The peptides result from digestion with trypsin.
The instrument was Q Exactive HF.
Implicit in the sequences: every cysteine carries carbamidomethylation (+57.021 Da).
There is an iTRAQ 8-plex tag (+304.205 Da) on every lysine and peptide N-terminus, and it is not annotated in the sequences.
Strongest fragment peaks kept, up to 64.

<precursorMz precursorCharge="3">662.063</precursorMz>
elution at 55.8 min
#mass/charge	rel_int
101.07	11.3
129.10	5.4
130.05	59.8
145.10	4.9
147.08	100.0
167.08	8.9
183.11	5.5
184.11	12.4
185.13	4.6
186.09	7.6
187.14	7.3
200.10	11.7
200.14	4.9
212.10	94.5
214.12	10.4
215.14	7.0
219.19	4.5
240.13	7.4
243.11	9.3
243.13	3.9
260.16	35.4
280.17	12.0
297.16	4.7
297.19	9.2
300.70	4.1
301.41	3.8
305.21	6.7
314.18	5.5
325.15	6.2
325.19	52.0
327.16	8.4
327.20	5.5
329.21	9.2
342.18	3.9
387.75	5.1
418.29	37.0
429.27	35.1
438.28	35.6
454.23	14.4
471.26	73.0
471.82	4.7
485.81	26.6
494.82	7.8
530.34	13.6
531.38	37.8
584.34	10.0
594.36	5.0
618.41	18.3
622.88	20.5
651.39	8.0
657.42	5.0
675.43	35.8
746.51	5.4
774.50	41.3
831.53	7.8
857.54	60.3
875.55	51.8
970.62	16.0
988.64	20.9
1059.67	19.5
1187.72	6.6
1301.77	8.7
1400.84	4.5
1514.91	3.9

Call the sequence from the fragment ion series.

Precursor record: m/z 662.063 | charge 3+ | neutral mass 1983.167 Da.

Stepping through the y ions from the C-terminus, beginning from water plus a proton (19.018):
y1 147.08: +128.06 = Q
y2 260.16: +113.08 = L/I
y4 471.26: +211.10 = a gap that fits N + P (order open)
y5 584.34: +113.08 = L/I
Difference between MH+ and the last y ion: 1399.83 = unidentified residues

b ions, from the N-terminus, starting at a proton (1.007):
b1 418.29: +417.28 = L/I with the terminal +304.21
b2 531.38: +113.09 = L/I
b3 618.41: +87.03 = S
b4 675.43: +57.02 = G
b5 774.50: +99.07 = V
b6 875.55: +101.05 = T
b7 988.64: +113.09 = L/I
b8 1059.67: +71.03 = A
b9 1187.72: +128.05 = Q
b(n) 1301.77: +114.05 = a gap consistent with N, or G + G
b(n) 1400.84: +99.07 = V

From these steps alone: LLSGVTLAQ[114.05 Da]VL[211.10 Da]LQ. L is written for L/I.

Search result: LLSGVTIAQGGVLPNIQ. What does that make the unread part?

GG weighs 114.043, for the gap of 114.05.
PN weighs 211.096, for the gap of 211.10.
Calculated mass 1983.167 Da; observed 1983.167 Da.

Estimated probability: 99%
Fragment annotation:
- 147.08: y1+
- 260.16: y2+
- 471.26: y4+
- 584.34: y5+
- 418.29: b1+
- 531.38: b2+
- 618.41: b3+
- 675.43: b4+
- 774.50: b5+
- 875.55: b6+
- 988.64: b7+
- 1059.67: b8+
- 1187.72: b9+
- 1301.77: b11+
- 1400.84: b12+
- 130.05: y1-NH3+
- 243.13: y2-NH3+
- 454.23: y4-NH3+
- 657.42: b4-H2O+
- 857.54: b6-H2O+
- 970.62: b7-H2O+
- 746.51: a5+
- 184.11: int PN-CO
- 185.13: int IA
- 186.09: int QG
- 187.14: int TI-CO
- 200.10: int AQ
- 212.10: int PN
- 214.12: int GGV
- 215.14: int TI
- 243.11: int QGG
- 325.19: int LPN
- 327.20: int GGVL
- 342.18: int QGGV
- 101.07: imm. Q